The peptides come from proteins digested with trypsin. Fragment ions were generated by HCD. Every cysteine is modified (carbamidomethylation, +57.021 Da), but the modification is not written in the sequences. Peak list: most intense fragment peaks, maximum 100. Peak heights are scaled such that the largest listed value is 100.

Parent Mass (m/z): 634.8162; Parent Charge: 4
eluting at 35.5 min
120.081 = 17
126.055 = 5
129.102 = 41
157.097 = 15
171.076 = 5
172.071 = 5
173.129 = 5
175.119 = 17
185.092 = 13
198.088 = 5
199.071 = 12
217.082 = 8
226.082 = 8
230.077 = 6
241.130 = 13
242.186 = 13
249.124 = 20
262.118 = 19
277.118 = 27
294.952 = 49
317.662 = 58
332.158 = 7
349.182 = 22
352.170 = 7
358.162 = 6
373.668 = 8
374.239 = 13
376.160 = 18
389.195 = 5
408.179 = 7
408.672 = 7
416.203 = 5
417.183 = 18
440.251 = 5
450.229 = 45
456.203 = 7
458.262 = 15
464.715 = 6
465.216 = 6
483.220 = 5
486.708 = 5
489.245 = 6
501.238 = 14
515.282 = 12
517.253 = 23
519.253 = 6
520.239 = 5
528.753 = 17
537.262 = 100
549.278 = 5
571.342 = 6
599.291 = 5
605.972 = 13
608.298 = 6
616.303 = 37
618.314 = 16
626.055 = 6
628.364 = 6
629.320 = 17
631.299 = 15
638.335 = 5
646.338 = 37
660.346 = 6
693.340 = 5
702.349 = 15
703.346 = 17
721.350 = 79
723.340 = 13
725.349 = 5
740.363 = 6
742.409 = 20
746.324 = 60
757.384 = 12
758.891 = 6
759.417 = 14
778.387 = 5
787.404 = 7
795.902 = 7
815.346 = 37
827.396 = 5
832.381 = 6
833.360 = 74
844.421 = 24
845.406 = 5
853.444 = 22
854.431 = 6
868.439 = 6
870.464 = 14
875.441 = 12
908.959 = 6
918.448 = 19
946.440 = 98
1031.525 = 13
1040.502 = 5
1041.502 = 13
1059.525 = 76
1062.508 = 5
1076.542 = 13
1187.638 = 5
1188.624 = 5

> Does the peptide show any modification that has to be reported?
No, none.

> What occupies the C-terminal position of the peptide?
That is arginine (R).

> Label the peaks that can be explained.
* 537.262 = y5
* 946.440 = b8
* 721.350 = y7
* 1059.525 = b9
* 833.360 = b7
* 746.324 = b6
* 317.662 = y6 2+
* 450.229 = y4
* 616.303 = y6-H2O
* 815.346 = b7-H2O
* 844.421 = b15 2+
* 517.253 = b4
* 349.182 = y3
* 918.448 = a8
* 417.183 = b7 2+
* 175.119 = y1
* 629.320 = b11-NH3 2+
* 703.346 = y7-H2O
* 458.262 = int LKSE
* 702.349 = b12 2+
* 157.097 = int SP-CO
* 631.299 = b5
* 605.972 = b16 3+
* 1031.525 = a9
* 241.130 = b2-NH3
* 242.186 = int LK
* 1041.502 = b9-H2O
* 185.092 = int SP
* 199.071 = int SE-H2O
* 217.082 = int SE
* 373.668 = b6 2+
* 408.672 = b7-NH3 2+
* 787.404 = b14 2+
* 352.170 = y7-H2O 2+
* 408.179 = b7-H2O 2+
* 332.158 = y3-NH3
* 795.902 = y15 2+
* 465.216 = b8-NH3 2+
* 519.253 = y5-H2O
* 758.891 = b13 2+
* 464.715 = b8-H2O 2+
* 230.077 = int ND
* 832.381 = y8-NH3
* 416.203 = y8-H2O 2+
* 520.239 = y5-NH3
* 389.195 = b3
* 172.071 = int GN
* 778.387 = b14-H2O 2+
* 693.340 = b12-H2O 2+

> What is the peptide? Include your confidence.
TRMQNDSILKSELGNQSPSTSSR
Confidence: 99%